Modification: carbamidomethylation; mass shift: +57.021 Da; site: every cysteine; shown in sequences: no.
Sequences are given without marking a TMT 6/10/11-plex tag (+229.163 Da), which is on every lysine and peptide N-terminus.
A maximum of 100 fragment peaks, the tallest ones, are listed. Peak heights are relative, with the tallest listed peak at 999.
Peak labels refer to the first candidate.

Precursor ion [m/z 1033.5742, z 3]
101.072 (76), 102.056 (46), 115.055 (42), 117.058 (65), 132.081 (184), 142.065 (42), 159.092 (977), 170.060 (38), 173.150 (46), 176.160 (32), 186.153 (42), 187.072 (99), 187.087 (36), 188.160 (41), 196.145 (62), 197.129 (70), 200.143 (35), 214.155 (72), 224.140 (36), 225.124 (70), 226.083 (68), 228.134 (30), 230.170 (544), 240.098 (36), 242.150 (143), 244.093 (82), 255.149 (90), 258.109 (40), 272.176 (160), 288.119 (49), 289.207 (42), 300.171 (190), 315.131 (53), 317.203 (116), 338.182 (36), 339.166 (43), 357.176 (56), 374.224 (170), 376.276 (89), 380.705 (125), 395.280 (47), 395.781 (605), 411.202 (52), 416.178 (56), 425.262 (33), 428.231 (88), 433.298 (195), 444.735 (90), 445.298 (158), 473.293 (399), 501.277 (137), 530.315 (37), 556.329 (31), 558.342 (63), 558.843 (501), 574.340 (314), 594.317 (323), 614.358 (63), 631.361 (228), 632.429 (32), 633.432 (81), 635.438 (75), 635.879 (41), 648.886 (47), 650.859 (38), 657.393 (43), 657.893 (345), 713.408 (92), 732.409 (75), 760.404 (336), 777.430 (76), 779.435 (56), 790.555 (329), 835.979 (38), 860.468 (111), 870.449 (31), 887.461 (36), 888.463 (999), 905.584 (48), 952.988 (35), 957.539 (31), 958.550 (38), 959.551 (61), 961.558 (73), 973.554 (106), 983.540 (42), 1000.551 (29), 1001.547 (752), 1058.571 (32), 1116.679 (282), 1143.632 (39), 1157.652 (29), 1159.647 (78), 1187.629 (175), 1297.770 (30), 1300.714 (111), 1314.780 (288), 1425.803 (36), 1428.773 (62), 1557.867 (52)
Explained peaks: 376.28 = y_1, 433.30 = y_2, 790.56 = y_3, 395.78 = y_3 2+, 905.58 = y_4, 1116.68 = y_6, 558.84 = y_6 2+, 1314.78 = y_8, 657.89 = y_8 2+, 1557.87 = y_10, 779.44 = y_10 2+, 835.98 = y_11 2+, 317.20 = b_1, 374.22 = b_2, 473.29 = b_3, 574.34 = b_4, 631.36 = b_5, 760.40 = b_6, 888.46 = b_7, 1001.55 = b_8, 1187.63 = b_9, 1300.71 = b_10, 1428.77 = b_11, 648.89 = y_8-H2O 2+, 1425.80 = y_9-H2O, 713.41 = y_9-H2O 2+, 556.33 = b_4-H2O, 870.45 = b_7-H2O, 983.54 = b_8-H2O, 289.21 = a_1, 445.30 = a_3, 732.41 = a_6, 860.47 = a_7, 973.55 = a_8, 187.07 = int GE, 214.16 = int QI-CO, 226.08 = int NE-H2O, 228.13 = int IN, 240.10 = int EQ-H2O, 242.15 = int QI, 244.09 = int NE, 258.11 = int EQ, 272.18 = int IW-CO, 288.12 = int TGE, 300.17 = int IW, 315.13 = int GEQ, 339.17 = int INE-H2O, 357.18 = int INE, 416.18 = int TGEQ, 428.23 = int QIW, 530.32 = int DKG, 101.07 = imm(Q), 102.06 = imm(E), 159.09 = imm(W), 230.17 = tag ion
Proposed peptides:
  SGVTGEQIWLQINEPTPNDKGK (99%)
Modified residues: only the fixed ones
Calculated mass: 3097.7016 Da
Explained intensity: 79%
Backbone bonds with an ion: 18 of 21
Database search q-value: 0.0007
Organism: Mus musculus
Measured neutral mass: 3097.701 Da
Stretches of unproven order: N13-E14, P15-T16, P17-N18

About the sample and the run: The origin of the sample is Mus musculus. The enzyme used for digestion was trypsin. The peptide ions were fragmented by HCD; the mass spectrometer was Q Exactive.